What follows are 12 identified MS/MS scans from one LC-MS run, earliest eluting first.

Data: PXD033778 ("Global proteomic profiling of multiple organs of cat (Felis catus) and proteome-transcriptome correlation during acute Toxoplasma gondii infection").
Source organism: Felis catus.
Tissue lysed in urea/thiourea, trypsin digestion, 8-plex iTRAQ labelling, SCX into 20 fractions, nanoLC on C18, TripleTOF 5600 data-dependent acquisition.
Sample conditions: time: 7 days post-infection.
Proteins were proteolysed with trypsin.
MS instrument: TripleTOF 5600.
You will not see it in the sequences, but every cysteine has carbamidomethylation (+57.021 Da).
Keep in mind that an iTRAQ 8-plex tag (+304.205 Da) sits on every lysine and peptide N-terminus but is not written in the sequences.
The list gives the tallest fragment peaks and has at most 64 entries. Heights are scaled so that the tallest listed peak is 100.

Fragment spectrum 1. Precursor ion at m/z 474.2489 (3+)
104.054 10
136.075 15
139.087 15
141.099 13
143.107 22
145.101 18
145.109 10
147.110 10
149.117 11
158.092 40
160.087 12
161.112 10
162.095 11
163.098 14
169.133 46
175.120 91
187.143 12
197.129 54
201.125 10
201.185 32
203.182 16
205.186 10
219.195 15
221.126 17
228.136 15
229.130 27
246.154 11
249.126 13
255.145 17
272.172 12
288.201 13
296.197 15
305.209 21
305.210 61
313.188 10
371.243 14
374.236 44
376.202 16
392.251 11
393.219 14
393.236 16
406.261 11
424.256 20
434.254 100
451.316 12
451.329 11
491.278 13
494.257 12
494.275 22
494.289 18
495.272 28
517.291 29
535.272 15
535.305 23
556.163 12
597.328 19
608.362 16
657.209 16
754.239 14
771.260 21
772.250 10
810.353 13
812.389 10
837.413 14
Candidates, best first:
#1 EFENPEVPR - high
Mods: only the fixed ones
Chemical formula: C56[13C]7H97N16[15N]O20
Error: -3.7 ppm
Source protein: RAD21 cohesin complex component (RAD21, A0ABI7XR14)
Precursor neutral mass: 1419.725 Da
Order not shown by the fragments: F2-N4, P5-E6
Fragment assignments: [(175.120, "y1"), (272.172, "y2"), (371.243, "y3"), (597.328, "y5"), (494.257, "y8(2+)"), (434.254, "b1"), (158.092, "y1-NH3"), (255.145, "y2-NH3"), (406.261, "a1"), (305.210, "cleaved tag")]

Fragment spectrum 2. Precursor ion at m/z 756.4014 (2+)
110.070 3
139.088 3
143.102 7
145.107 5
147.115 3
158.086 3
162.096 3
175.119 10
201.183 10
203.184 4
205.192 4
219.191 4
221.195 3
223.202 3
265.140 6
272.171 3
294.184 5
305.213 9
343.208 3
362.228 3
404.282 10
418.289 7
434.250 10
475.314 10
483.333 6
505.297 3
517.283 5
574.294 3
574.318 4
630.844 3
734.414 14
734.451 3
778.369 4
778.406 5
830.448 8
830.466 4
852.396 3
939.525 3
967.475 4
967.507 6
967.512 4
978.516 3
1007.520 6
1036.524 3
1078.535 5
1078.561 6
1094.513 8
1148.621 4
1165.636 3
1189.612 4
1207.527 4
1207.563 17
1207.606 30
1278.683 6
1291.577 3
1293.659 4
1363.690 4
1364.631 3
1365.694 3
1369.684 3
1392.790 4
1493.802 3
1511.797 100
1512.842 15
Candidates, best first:
#1 EASADLSPYVR - high
Mods: only the fixed ones
Chemical formula: C59[13C]7H106N17[15N]O22
Error: -3.4 ppm
Source protein: AP-3 complex subunit beta (AP3B1, A0ABI7Y2X3)
Precursor neutral mass: 1510.788 Da
Order not shown by the fragments: S3-D5, L6-S7, P8-V10
Fragment assignments: [(175.119, "y1"), (734.414, "y6"), (1007.520, "y9"), (1078.561, "y10"), (434.250, "b1"), (505.297, "b2"), (978.516, "b7"), (517.283, "y4-NH3"), (574.318, "b3-H2O"), (305.213, "cleaved tag")]

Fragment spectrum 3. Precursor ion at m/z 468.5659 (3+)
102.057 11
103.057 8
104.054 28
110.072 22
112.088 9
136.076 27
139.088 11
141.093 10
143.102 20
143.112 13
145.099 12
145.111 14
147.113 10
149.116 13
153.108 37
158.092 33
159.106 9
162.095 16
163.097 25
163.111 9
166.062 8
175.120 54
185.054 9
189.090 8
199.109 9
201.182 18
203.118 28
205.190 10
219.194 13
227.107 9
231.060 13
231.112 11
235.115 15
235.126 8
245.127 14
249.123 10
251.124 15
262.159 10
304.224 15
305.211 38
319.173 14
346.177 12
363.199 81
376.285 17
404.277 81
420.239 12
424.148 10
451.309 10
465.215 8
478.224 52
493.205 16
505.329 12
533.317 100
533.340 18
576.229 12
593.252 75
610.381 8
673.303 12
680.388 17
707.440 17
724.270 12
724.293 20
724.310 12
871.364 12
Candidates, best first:
#1 VEFMDDTSR - high
Mods: only the fixed ones
Chemical formula: C52[13C]7H94N15[15N]O21S
Error: +3.8 ppm
Source protein: Small ribosomal subunit protein eS28 (RND2, A0ABI8ASW5)
Precursor neutral mass: 1402.676 Da
Order not shown by the fragments: T7-S8
Fragment assignments: [(175.120, "y1"), (363.199, "y3"), (478.224, "y4"), (593.252, "y5"), (724.293, "y6"), (871.364, "y7"), (404.277, "b1"), (533.317, "b2"), (680.388, "b3"), (158.092, "y1-NH3"), (245.127, "y2-NH3"), (346.177, "y3-NH3"), (576.229, "y5-NH3"), (376.285, "a1"), (505.329, "a2"), (231.060, "int. DD"), (104.054, "Imm-M"), (112.088, "Imm-R-NH3"), (305.211, "cleaved tag")]

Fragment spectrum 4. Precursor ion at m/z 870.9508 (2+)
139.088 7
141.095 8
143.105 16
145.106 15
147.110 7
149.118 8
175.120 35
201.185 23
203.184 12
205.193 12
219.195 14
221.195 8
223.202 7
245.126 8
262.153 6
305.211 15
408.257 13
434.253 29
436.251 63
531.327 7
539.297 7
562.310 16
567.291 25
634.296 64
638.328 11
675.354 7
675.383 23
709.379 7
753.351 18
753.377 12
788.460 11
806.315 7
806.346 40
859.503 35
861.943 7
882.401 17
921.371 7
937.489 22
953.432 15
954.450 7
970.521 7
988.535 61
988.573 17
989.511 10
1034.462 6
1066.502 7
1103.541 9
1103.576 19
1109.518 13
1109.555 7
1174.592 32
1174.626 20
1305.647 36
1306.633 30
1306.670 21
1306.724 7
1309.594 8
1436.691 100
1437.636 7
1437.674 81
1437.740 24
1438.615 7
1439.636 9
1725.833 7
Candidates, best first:
#1 MMADEALGSGLVSR - high
Mods: only the fixed ones
Chemical formula: C65[13C]7H125N20[15N]O24S2
Error: +1.0 ppm
Source protein: Enoyl-CoA hydratase 1 (ECH1, A0ABI8AAK7)
Precursor neutral mass: 1739.887 Da
Order not shown by the fragments: G8-S9, G10-V12
Fragment assignments: [(175.120, "y1"), (262.153, "y2"), (531.327, "y5"), (675.383, "y7"), (788.460, "y8"), (859.503, "y9"), (988.535, "y10"), (1103.576, "y11"), (1174.592, "y12"), (1305.647, "y13"), (436.251, "b1"), (567.291, "b2"), (638.328, "b3"), (753.351, "b4"), (882.401, "b5"), (953.432, "b6"), (1066.502, "b7"), (245.126, "y2-NH3"), (970.521, "y10-H2O"), (408.257, "a1"), (539.297, "a2"), (861.943, "p-H2O(2+)"), (305.211, "cleaved tag")]
Apparently also in the isolation window: EQFLDGDGWTDR [z=2] - b2 562.310, y5 634.296, b3 709.379, y7 806.346, y8 921.371, b5 937.489

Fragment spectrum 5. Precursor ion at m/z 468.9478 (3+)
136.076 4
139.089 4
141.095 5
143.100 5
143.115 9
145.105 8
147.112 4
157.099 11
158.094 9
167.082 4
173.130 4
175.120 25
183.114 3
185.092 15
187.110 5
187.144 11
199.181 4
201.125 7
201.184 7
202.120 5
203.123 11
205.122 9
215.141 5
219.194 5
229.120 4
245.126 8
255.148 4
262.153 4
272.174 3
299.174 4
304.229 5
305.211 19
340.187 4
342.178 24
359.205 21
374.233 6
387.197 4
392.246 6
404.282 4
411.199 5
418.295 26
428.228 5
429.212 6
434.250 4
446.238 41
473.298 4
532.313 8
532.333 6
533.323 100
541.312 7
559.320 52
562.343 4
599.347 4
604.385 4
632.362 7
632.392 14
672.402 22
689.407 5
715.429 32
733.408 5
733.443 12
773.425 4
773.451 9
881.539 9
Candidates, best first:
#1 LDVTILSPSR - very high
Mods: only the fixed ones
Chemical formula: C55[13C]7H109N16[15N]O19
Error: -5.3 ppm
Source protein: Calponin-homology (CH) domain-containing protein (FLNB, A0ABI7YC43)
Precursor neutral mass: 1403.822 Da
Order not shown by the fragments: none
Fragment assignments: [(175.120, "y1"), (262.153, "y2"), (359.205, "y3"), (446.238, "y4"), (559.320, "y5"), (672.402, "y6"), (773.451, "y7"), (418.295, "b1"), (533.323, "b2"), (632.392, "b3"), (733.443, "b4"), (158.094, "y1-NH3"), (245.126, "y2-NH3"), (342.178, "y3-NH3"), (428.228, "y4-H2O"), (429.212, "y4-NH3"), (541.312, "y5-H2O"), (715.429, "b4-H2O"), (157.099, "int. SP-CO"), (167.082, "int. SP-H2O"), (173.130, "int. VT-CO"), (183.114, "int. VT-H2O"), (185.092, "int. SP"), (201.125, "int. VT"), (305.211, "cleaved tag")]

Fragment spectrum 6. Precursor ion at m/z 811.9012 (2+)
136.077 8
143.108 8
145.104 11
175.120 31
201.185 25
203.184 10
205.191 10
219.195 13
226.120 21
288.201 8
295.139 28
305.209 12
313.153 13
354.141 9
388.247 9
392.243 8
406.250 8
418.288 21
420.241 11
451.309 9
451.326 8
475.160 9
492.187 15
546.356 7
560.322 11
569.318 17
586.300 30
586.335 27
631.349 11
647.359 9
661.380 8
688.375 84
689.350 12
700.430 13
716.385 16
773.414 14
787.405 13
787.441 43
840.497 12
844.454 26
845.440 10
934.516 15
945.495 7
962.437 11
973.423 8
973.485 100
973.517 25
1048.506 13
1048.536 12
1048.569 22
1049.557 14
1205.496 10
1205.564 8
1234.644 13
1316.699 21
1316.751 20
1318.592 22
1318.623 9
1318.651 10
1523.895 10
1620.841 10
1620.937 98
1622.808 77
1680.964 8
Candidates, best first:
#1 IQDFNDTFYR - high
Mods: only the fixed ones
Chemical formula: C67[13C]7H107N18[15N]O22
Error: -10.1 ppm
Source protein: NEDD8-activating enzyme E1 catalytic subunit (UBA3, A0ABI7W578)
Precursor neutral mass: 1621.788 Da
Order not shown by the fragments: I1-Q2, F4-D6, T7-Y9
Fragment assignments: [(175.120, "y1"), (586.300, "y4"), (962.437, "y7"), (546.356, "b2"), (661.380, "b3"), (1622.808, "p"), (136.077, "Imm-Y")]

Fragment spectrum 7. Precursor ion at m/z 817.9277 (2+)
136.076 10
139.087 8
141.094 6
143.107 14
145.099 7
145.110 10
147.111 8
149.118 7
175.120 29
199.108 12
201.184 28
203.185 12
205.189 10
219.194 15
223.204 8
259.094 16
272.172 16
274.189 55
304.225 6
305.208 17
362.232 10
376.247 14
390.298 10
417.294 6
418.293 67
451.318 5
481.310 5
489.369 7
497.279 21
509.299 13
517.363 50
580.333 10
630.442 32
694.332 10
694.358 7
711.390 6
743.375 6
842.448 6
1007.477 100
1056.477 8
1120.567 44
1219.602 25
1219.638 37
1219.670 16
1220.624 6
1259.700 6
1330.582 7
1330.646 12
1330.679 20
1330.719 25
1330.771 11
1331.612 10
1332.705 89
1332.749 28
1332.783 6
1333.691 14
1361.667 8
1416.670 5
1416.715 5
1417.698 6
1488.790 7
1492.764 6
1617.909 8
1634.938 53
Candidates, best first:
#1 GFAYVQFEDVR - high
Mods: only the fixed ones
Chemical formula: C69[13C]7H111N18[15N]O21
Error: +0.1 ppm
Precursor neutral mass: 1633.841 Da
Order not shown by the fragments: Y4-D9
Fragment assignments: [(175.120, "y1"), (274.189, "y2"), (362.232, "b1"), (509.299, "b2"), (580.333, "b3"), (1361.667, "b9"), (481.310, "a2"), (136.076, "Imm-Y")]

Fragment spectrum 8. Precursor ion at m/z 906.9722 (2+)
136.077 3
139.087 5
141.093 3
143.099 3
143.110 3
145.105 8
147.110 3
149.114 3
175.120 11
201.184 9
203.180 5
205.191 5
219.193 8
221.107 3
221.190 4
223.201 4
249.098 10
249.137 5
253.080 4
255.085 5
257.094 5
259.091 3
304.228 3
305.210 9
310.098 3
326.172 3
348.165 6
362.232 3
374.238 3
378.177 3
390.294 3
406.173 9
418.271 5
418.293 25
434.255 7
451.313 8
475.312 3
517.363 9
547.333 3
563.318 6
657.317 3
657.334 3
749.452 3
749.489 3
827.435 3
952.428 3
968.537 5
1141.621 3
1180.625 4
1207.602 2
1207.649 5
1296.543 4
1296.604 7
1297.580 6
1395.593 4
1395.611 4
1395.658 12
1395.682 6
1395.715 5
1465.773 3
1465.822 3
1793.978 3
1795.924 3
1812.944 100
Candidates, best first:
#1 LVSQEEMEFIQR - high
Mods: only the fixed ones
Chemical formula: C72[13C]7H129N20[15N]O25S
Error: -5.3 ppm
Source protein: Alpha-ketoglutarate dehydrogenase subunit 4 (KGD4, A0ABI7XYJ1)
Precursor neutral mass: 1811.930 Da
Order not shown by the fragments: S3-Q11
Fragment assignments: [(175.120, "y1"), (1296.604, "y10"), (1395.658, "y11"), (418.293, "b1"), (517.363, "b2"), (390.294, "a1"), (1812.944, "p")]

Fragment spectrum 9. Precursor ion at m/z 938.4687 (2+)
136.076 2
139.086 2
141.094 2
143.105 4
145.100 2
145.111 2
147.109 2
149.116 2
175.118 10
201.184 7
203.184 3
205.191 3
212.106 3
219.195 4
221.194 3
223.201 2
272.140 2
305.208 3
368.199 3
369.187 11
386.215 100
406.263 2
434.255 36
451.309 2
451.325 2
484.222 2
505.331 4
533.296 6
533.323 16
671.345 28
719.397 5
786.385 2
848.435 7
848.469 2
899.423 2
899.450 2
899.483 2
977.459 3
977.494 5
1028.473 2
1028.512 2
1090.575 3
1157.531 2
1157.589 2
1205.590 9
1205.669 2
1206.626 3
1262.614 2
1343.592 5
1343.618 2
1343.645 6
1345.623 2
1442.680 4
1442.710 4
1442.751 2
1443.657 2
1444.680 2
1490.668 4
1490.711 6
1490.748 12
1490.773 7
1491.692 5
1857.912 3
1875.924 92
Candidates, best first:
#1 EVWEELDGLDPNR - very high
Mods: only the fixed ones
Chemical formula: C75[13C]7H126N21[15N]O28
Error: -4.7 ppm
Source protein: Nucleobindin-1 (NUCB1, A0ABI8A8I7)
Precursor neutral mass: 1874.923 Da
Order not shown by the fragments: L9-D10, P11-N12
Fragment assignments: [(175.118, "y1"), (386.215, "y3"), (671.345, "y6"), (786.385, "y7"), (899.450, "y8"), (1028.512, "y9"), (1157.531, "y10"), (1343.618, "y11"), (1442.680, "y12"), (434.255, "b1"), (533.323, "b2"), (719.397, "b3"), (848.435, "b4"), (977.494, "b5"), (1090.575, "b6"), (1205.590, "b7"), (1262.614, "b8"), (1490.748, "b10"), (272.140, "y2-NH3"), (369.187, "y3-NH3"), (484.222, "y4-NH3"), (406.263, "a1"), (505.331, "a2"), (1875.924, "p")]

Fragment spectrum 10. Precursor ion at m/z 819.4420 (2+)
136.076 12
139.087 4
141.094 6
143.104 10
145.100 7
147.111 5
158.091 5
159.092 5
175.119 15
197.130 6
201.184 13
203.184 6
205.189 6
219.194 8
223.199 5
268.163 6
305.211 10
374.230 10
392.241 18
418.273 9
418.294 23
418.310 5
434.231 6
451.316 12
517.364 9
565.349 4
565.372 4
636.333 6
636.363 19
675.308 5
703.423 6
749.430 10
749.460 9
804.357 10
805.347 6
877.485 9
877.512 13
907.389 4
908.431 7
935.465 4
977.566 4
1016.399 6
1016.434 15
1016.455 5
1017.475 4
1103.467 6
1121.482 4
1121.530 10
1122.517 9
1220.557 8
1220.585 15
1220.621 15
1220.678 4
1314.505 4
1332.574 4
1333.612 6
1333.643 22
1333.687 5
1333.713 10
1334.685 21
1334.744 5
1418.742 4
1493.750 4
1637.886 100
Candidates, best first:
#1 LVGEIMQETGTR - high
Mods: only the fixed ones
Chemical formula: C62[13C]7H120N19[15N]O23S
Error: -4.1 ppm
Source protein: Vigilin (HDLBP, A0ABI7XHM9)
Precursor neutral mass: 1636.869 Da
Order not shown by the fragments: G3-E4, I5-E8, T9-T11
Fragment assignments: [(175.119, "y1"), (434.231, "y4"), (935.465, "y8"), (1121.530, "y10"), (1220.585, "y11"), (418.294, "b1"), (517.364, "b2"), (703.423, "b4"), (158.091, "y1-NH3"), (804.357, "y7-H2O"), (805.347, "y7-NH3"), (1637.886, "p"), (305.211, "cleaved tag")]

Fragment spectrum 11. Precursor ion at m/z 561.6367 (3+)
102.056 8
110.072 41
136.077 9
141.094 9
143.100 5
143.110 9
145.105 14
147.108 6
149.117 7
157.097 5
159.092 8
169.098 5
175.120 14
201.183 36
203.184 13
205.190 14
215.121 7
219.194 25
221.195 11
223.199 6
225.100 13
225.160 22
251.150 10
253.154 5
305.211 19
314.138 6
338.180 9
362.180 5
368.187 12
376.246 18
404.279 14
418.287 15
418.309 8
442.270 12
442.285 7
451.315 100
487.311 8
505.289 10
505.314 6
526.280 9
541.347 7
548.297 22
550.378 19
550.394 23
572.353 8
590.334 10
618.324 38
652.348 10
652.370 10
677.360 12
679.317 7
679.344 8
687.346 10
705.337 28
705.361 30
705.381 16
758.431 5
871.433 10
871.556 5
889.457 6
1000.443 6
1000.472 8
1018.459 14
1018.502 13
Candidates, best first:
#1 AEFFEDVVPAVR - high
Mods: only the fixed ones
Chemical formula: C71[13C]7H119N18[15N]O22
Error: -5.9 ppm
Source protein: Enolase-phosphatase E1 (OTUD1, A0ABI7Z127)
Precursor neutral mass: 1681.888 Da
Order not shown by the fragments: F4-V7, P9-V11
Fragment assignments: [(175.120, "y1"), (442.270, "y4"), (541.347, "y5"), (376.246, "b1"), (505.289, "b2"), (652.370, "b3"), (102.056, "Imm-E"), (305.211, "cleaved tag")]

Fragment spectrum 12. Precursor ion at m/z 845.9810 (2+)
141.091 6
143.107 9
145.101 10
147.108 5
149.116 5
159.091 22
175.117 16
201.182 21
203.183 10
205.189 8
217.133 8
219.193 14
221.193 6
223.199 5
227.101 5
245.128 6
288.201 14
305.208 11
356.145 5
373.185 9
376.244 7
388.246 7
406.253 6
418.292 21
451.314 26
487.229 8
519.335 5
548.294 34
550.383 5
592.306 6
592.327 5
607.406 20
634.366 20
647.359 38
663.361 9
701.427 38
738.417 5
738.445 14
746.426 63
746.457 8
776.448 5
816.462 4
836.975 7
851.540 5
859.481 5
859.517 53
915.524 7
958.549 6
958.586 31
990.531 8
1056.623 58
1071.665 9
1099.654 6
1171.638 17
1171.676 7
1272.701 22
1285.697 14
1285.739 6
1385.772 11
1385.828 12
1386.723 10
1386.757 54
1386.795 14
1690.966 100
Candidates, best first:
#1 TGEAIVDAALSALR - very high
Mods: only the fixed ones
Chemical formula: C66[13C]7H127N20[15N]O24
Error: -5.5 ppm
Source protein: Protein disulfide-isomerase A6 (PDIA6, A0ABI7X3W3)
Precursor neutral mass: 1689.947 Da
Order not shown by the fragments: G2-E3, A8-A12
Fragment assignments: [(175.117, "y1"), (288.201, "y2"), (701.427, "y7"), (816.462, "y8"), (915.524, "y9"), (1099.654, "y11"), (1285.697, "y13"), (406.253, "b1"), (592.327, "b3"), (663.361, "b4"), (776.448, "b5"), (990.531, "b7"), (634.366, "y13-H2O(2+)"), (1385.772, "b12-H2O"), (836.975, "p-H2O(2+)"), (1690.966, "p")]